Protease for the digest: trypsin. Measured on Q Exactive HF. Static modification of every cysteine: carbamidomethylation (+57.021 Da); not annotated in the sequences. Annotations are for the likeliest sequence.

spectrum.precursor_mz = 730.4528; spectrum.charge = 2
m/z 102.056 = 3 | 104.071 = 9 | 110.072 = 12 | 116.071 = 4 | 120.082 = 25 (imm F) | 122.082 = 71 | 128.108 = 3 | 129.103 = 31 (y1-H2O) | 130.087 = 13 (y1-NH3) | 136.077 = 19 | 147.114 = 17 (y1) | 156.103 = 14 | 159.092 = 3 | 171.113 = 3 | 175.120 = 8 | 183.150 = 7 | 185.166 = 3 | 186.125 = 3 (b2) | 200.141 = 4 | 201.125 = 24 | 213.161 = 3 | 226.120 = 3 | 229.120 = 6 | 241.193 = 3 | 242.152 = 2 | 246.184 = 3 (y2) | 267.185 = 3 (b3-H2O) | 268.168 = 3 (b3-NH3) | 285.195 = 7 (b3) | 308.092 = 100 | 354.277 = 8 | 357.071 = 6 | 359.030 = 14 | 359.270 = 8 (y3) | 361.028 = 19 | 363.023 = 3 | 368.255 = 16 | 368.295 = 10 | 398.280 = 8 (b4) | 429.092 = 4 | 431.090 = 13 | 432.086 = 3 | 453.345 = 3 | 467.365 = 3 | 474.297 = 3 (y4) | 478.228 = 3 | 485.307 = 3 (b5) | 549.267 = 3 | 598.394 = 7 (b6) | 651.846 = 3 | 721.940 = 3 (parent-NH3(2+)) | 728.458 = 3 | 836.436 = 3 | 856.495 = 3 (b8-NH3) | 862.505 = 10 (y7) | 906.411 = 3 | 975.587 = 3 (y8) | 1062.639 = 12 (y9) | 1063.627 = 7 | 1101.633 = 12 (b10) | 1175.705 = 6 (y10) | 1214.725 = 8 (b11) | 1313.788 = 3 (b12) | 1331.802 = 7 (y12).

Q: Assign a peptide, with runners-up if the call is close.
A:
1) KGVLSIFQLDLVK (high, 99%)

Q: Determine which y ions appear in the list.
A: y1, y2, y3, y4, y7, y8, y9, y10 and y12.

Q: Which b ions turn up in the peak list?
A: b2, b3, b4, b5, b6, b10, b11 and b12.

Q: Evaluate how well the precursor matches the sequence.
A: Error in ppm: +6.9 (calculated m/z 730.4478).

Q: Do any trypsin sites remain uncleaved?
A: 1: after K1.